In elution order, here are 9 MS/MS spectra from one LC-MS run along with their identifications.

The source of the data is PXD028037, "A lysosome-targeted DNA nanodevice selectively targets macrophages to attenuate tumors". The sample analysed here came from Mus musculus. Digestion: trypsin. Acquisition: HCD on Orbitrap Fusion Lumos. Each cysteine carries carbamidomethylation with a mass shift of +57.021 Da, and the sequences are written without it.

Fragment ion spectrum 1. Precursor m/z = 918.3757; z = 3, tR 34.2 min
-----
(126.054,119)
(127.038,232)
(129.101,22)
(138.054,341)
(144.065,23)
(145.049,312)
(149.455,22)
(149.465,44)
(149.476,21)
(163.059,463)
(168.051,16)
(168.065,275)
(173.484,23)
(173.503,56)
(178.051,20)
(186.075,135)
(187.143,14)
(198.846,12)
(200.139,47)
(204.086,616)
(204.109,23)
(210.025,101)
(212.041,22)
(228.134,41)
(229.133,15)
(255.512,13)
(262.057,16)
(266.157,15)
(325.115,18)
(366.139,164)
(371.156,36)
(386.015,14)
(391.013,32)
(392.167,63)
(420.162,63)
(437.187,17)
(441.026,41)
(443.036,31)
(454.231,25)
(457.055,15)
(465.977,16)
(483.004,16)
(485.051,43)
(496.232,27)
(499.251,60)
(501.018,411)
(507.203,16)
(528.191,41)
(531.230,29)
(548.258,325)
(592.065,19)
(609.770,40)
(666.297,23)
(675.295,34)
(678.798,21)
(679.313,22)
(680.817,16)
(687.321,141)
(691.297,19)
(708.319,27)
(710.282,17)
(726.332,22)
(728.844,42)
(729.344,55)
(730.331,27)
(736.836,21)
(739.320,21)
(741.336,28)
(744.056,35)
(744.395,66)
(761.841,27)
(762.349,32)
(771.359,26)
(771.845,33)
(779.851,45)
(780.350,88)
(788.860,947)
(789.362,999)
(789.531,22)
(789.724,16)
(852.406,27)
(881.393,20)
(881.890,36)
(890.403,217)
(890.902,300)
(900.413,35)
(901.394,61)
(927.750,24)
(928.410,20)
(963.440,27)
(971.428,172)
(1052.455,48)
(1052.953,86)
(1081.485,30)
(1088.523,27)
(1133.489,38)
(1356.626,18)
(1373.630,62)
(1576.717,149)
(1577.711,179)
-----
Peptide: NIMHNELN(HexNAc2Hex6)CTK as its M+1 isotope
Confidence in the match: 90%
Next best: -
Explained peaks: 129.101 y1-H2O+ | 138.054 ox HexNAc fragment | 144.065 ox HexNAc fragment | 168.065 ox HexNAc-2H2O | 186.075 ox HexNAc-H2O | 200.139 a2+ | 204.086 ox HexNAc | 228.134 b2+ | 366.139 ox HexHexNAc | 496.232 b4+ | 528.191 ox Hex2HexNAc | 687.321 Y0++ | 739.320 b6+ | 788.860 Y1++ | 789.362 Y1++ isotope | 852.406 b7+ | 890.403 Y2++ | 890.902 Y2++ isotope | 971.428 Y3++ | 1052.455 Y4++ | 1052.953 Y4++ isotope | 1133.489 Y5++ | 1373.630 Y0+ | 1576.717 Y1+ | 1577.711 Y1+ isotope

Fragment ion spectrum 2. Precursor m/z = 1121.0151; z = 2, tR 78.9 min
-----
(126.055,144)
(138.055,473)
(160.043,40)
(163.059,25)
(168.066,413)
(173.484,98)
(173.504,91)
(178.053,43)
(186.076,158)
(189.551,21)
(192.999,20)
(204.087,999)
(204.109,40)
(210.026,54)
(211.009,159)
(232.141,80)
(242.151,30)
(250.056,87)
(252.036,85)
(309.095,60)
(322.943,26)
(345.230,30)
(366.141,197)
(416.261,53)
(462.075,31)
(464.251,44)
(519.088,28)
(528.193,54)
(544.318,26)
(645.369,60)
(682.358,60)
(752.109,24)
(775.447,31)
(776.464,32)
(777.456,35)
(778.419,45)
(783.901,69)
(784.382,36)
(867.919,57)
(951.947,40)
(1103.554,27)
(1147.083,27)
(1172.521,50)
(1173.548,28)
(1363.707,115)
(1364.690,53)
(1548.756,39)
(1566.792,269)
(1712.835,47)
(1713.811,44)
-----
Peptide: ALGYEN(HexNAc2Hex2Fuc1)ATQALGR as its M+1 isotope
Confidence in the match: 90%
Next best: -
Explained peaks: 138.055 ox HexNAc fragment | 168.066 ox HexNAc-2H2O | 186.076 ox HexNAc-H2O | 204.087 ox HexNAc | 232.141 y2+ | 242.151 b3+ | 345.230 y3+ | 366.141 ox HexHexNAc | 416.261 y4+ | 528.193 ox Hex2HexNAc | 544.318 y5+ | 645.369 y6+ | 682.358 Y0++ | 783.901 Y1++ | 1363.707 Y0+ | 1566.792 Y1+ | 1712.835 Y1+Fuc+

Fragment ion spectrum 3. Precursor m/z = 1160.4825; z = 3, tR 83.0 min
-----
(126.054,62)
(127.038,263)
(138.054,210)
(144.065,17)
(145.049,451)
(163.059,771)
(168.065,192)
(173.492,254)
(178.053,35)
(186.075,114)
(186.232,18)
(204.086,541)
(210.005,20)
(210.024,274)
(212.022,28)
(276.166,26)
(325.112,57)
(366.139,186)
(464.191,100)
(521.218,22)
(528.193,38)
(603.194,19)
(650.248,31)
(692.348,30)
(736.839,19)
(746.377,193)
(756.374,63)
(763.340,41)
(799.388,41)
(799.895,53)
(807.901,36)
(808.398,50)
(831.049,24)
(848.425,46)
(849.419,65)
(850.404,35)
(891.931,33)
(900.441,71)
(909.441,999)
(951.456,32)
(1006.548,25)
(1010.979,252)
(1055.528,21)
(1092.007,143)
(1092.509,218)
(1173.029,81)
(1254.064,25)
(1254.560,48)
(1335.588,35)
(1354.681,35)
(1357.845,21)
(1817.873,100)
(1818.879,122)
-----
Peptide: YYHGELSYLN(HexNAc2Hex9)VTR
Confidence in the match: 90%
Next best: -
Explained peaks: 138.054 ox HexNAc fragment | 144.065 ox HexNAc fragment | 168.065 ox HexNAc-2H2O | 186.075 ox HexNAc-H2O | 204.086 ox HexNAc | 276.166 y2+ | 366.139 ox HexHexNAc | 464.191 b3+ | 521.218 b4+ | 528.193 ox Hex2HexNAc | 650.248 b5+ | 763.340 b6+ | 807.901 Y0++ | 808.398 Y0++ isotope | 909.441 Y1++ | 1010.979 Y2++ | 1092.007 Y3++ | 1092.509 Y3++ isotope | 1173.029 Y4++ | 1254.064 Y5++ | 1254.560 Y5++ isotope | 1817.873 Y1+ | 1818.879 Y1+ isotope

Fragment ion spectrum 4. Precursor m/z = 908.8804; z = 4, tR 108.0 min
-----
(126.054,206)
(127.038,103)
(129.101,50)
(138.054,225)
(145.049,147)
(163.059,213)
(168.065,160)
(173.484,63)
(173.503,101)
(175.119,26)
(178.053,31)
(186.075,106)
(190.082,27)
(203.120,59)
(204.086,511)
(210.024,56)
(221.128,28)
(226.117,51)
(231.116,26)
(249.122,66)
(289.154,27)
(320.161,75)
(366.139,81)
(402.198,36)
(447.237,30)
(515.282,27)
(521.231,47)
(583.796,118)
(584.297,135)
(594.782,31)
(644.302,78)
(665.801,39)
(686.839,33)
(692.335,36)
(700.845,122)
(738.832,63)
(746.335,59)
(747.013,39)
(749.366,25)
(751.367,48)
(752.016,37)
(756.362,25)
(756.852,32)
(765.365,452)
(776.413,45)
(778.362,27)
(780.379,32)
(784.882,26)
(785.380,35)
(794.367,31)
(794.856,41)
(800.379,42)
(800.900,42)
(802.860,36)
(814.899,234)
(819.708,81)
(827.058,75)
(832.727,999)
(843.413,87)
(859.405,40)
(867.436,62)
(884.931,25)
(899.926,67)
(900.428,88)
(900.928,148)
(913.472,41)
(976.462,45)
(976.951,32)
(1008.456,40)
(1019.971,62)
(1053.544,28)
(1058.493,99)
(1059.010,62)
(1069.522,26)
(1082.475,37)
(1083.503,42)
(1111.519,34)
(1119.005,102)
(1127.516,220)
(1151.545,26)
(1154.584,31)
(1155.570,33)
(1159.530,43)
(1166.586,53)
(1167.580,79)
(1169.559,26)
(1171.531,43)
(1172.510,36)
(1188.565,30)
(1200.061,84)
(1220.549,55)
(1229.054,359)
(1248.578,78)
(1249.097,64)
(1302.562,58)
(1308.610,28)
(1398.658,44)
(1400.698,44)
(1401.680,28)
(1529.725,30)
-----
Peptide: TN(HexNAc2Hex6)SSFIQGFVDHVKEDCDR
Confidence in the match: 90%
Next best: -
Explained peaks: 138.054 ox HexNAc fragment | 168.065 ox HexNAc-2H2O | 175.119 y1+ | 186.075 ox HexNAc-H2O | 204.086 ox HexNAc | 366.139 ox HexHexNAc | 521.231 y8-NH3++ | 665.801 Y2++++ | 738.832 y12++ | 752.016 Y0+++ | 778.362 b7+ | 802.860 y13++ | 819.708 Y1+++ | 859.405 y14++ | 976.462 y16++ | 1019.971 y17++ | 1127.516 Y0++ | 1229.054 Y1++

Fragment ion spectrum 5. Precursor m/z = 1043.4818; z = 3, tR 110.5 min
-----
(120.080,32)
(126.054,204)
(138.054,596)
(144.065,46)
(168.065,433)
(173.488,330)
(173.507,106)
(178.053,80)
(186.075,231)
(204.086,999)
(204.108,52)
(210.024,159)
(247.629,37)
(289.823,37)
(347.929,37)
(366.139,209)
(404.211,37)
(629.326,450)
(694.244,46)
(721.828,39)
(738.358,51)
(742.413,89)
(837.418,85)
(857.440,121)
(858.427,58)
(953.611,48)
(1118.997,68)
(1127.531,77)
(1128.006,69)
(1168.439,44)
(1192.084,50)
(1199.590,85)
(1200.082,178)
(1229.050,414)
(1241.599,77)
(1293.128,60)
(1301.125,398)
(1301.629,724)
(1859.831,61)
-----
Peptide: YRAEFAVAN(HexNAc2Hex2)DTGFVDIPQQEK
Confidence in the match: 90%
Next best: -
Explained peaks: 120.080 Imm-F | 138.054 ox HexNAc fragment | 144.065 ox HexNAc fragment | 168.065 ox HexNAc-2H2O | 186.075 ox HexNAc-H2O | 204.086 ox HexNAc | 366.139 ox HexHexNAc | 404.211 y3+ | 629.326 y5+ | 721.828 b13++ | 738.358 b6+ | 742.413 y6+ | 837.418 b7+ | 857.440 y7+ | 1199.590 Y0++ | 1200.082 Y0++ isotope | 1301.125 Y1++ | 1301.629 Y1++ isotope

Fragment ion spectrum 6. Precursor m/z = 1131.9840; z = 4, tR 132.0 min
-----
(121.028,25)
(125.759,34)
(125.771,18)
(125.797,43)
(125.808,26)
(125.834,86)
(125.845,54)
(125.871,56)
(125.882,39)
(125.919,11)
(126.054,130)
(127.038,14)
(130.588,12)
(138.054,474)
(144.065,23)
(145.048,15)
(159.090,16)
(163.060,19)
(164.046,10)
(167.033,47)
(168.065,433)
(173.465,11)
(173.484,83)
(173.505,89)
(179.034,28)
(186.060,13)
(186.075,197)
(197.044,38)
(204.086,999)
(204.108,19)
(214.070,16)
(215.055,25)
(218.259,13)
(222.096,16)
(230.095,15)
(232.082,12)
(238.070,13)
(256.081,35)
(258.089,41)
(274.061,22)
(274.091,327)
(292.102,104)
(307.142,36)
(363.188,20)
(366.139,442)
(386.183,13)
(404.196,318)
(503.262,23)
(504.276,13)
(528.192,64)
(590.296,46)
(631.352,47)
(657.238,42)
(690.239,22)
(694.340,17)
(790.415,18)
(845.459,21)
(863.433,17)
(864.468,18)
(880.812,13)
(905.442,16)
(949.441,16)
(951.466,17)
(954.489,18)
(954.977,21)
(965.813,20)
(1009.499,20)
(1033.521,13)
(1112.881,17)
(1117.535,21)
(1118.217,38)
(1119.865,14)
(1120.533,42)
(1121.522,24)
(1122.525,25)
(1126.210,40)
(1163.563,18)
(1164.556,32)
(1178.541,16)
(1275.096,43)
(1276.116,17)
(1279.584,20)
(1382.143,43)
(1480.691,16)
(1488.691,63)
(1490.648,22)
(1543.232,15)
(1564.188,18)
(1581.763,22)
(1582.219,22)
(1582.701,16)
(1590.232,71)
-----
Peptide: N(HexNAc3Hex4NeuAc1)GTSFDIHYGSGSLSGYLSQDTVSVPCK
Confidence in the match: 90%
Next best: -
Explained peaks: 138.054 ox HexNAc fragment | 144.065 ox HexNAc fragment | 168.065 ox HexNAc-2H2O | 186.075 ox HexNAc-H2O | 204.086 ox HexNAc | 230.095 PC-CO internal | 258.089 PC internal | 274.091 ox NeuAc-H2O | 292.102 ox NeuAc | 307.142 y2+ | 366.139 ox HexHexNAc | 386.183 y3-H2O+ | 404.196 y3+ | 503.262 y4+ | 528.192 ox Hex2HexNAc | 590.296 y5+ | 657.238 ox HexHexNAcNeuAc | 790.415 y7+ | 905.442 y8+ | 1120.533 y10+ | 1121.522 y21++ | 1488.691 Y0++ | 1590.232 Y1++

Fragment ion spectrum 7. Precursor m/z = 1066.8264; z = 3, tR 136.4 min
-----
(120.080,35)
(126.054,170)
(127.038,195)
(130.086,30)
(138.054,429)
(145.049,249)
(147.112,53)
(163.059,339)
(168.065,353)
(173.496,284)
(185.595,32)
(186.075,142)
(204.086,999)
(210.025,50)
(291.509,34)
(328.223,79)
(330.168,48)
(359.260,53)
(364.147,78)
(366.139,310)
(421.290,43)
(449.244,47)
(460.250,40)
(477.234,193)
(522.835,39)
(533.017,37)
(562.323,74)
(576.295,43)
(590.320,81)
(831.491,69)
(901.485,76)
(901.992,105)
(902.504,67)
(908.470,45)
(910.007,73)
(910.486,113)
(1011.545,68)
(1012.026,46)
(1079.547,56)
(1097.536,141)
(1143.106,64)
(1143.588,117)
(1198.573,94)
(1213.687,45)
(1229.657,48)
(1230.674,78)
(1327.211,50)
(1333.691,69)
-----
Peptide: FSELIVNN(HexNAc2Hex6)ATEELLVK as its M+1 isotope
Confidence in the match: 90%
Next best: -
Explained peaks: 120.080 Imm-F | 130.086 y1-NH3+ | 138.054 ox HexNAc fragment | 147.112 y1+ | 168.065 ox HexNAc-2H2O | 186.075 ox HexNAc-H2O | 204.086 ox HexNAc | 359.260 y3+ | 364.147 b3+ | 366.139 ox HexHexNAc | 477.234 b4+ | 562.323 a5+ | 590.320 b5+ | 831.491 y7+ | 902.504 y8+ | 910.007 Y0++ | 1011.545 Y1++ | 1229.657 y11+

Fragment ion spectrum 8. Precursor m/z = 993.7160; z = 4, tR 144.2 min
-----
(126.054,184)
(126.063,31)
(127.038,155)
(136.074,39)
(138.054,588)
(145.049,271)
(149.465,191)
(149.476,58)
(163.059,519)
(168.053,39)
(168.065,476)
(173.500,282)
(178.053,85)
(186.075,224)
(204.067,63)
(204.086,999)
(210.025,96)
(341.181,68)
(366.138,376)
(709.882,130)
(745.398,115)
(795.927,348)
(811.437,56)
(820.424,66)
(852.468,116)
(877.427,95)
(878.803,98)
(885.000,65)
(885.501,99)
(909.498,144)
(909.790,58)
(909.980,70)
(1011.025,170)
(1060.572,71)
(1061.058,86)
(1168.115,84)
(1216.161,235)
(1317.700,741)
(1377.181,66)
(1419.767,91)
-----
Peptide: VSINTVN(HexNAc2Hex7)LTAGPQVMEVTVFRR
Confidence in the match: 90%
Next best: -
Explained peaks: 138.054 ox HexNAc fragment | 168.065 ox HexNAc-2H2O | 186.075 ox HexNAc-H2O | 204.086 ox HexNAc | 366.138 ox HexHexNAc | 709.882 y12++ | 745.398 y13++ | 795.927 y14++ | 852.468 y15++ | 878.803 Y1+++ | 909.498 y16++ | 1216.161 Y0++ | 1317.700 Y1++

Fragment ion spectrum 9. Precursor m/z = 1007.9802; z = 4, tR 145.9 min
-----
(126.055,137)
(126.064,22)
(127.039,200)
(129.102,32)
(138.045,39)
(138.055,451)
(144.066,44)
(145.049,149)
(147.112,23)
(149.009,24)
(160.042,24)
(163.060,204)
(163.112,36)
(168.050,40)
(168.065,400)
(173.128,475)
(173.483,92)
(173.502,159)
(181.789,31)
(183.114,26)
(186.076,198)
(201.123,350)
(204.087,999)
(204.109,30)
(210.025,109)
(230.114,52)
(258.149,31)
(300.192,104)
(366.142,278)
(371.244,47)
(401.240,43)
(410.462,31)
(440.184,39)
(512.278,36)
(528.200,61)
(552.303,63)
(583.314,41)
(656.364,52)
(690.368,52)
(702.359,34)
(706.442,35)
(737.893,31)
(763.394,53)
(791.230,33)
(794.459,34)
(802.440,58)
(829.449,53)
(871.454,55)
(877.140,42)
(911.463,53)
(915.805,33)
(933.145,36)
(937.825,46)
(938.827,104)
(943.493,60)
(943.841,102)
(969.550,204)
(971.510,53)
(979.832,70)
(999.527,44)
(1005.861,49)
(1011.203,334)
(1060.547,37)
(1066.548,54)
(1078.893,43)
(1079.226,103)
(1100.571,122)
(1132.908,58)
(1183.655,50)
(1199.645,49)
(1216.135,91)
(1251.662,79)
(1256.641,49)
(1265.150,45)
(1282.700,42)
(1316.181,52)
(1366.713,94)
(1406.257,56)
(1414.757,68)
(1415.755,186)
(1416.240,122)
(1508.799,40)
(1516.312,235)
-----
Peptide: TVVTEAGNLLKDNATQEEILHYLEK, glycosylated (about 1200 Da of glycan, composition uncertain)
Confidence in the match: 90%
Next best: -
Explained peaks: 129.102 y1-H2O+ | 138.055 ox HexNAc fragment | 144.066 ox HexNAc fragment | 147.112 y1+ | 168.065 ox HexNAc-2H2O | 173.128 a2+ | 183.114 b2-H2O+ | 186.076 ox HexNAc-H2O | 201.123 b2+ | 204.087 ox HexNAc | 230.114 TQ internal | 258.149 y2-H2O+ | 300.192 b3+ | 366.142 ox HexHexNAc | 401.240 b4+ | 512.278 b5-H2O+ | 528.200 ox Hex2HexNAc | 552.303 y4+ | 583.314 b6-H2O+ | 802.440 y6+ | 943.493 Y0+++ | 1078.893 Y2+++ | 1079.226 Y2+++ isotope | 1132.908 Y3+++ | 1256.641 y22-NH3++ | 1265.150 y22++ | 1414.757 Y0++